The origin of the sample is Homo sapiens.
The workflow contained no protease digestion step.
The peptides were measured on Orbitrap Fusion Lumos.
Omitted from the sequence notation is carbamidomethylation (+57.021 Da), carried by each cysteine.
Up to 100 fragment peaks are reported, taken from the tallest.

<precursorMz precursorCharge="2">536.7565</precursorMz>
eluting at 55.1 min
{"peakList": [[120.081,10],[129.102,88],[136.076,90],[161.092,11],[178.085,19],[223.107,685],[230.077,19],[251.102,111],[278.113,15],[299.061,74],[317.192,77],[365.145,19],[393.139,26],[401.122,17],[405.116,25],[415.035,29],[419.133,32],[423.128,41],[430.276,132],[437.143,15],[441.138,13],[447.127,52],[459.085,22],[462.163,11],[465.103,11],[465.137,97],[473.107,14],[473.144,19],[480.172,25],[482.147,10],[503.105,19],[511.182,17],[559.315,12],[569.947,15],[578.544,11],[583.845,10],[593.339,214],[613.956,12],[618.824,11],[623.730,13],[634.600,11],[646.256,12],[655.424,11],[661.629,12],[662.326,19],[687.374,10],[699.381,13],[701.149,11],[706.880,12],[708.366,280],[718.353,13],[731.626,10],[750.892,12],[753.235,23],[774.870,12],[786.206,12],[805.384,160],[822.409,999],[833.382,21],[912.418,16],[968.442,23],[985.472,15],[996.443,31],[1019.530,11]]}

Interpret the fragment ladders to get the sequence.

The 2+ precursor ion, m/z 536.7565, has neutral mass 1071.498 Da.

y series read C-terminus first; origin at water plus a proton (19.018):
y2 161.092: +142.074 = a gap consistent with A + A
y3 317.192: +156.100 = R
y4 430.276: +113.084 = L/I
y5 593.339: +163.063 = Y
y6 708.366: +115.027 = D
y7 822.409: +114.043 = N
y8 985.472: +163.063 = Y
Mass difference, last y ion to MH+: 87.03 = S

b series (read from the N-terminus; start 1.007, a proton):
b2 251.102: +250.095 = a gap that fits S + Y (order open)
b3 365.145: +114.043 = N
b4 480.172: +115.027 = D
b(n) 912.418: +432.246 = an unread stretch
MH+ minus water minus the last b ion: 142.08 = a gap consistent with A + A

Result: SYNDYLR<142.074>, incomplete where a mass is shown. L stands for leucine or isoleucine, which have the same mass.

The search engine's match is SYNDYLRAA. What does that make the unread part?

142.074 = AA (calculated 142.074)
Calculated mass 1071.499 Da; observed 1071.498 Da.

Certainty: very strong
Fragment assignments:
* 136.08 = imm Y
* 161.09 = y2
* 223.11 = a2
* 230.08 = internal-ND
* 251.10 = b2
* 278.11 = internal-YN
* 317.19 = y3
* 365.15 = b3
* 393.14 = internal-YND
* 430.28 = y4
* 462.16 = b4-H2O
* 480.17 = b4
* 593.34 = y5
* 708.37 = y6
* 805.38 = y7-NH3
* 822.41 = y7
* 912.42 = b7
* 968.44 = y8-NH3
* 985.47 = y8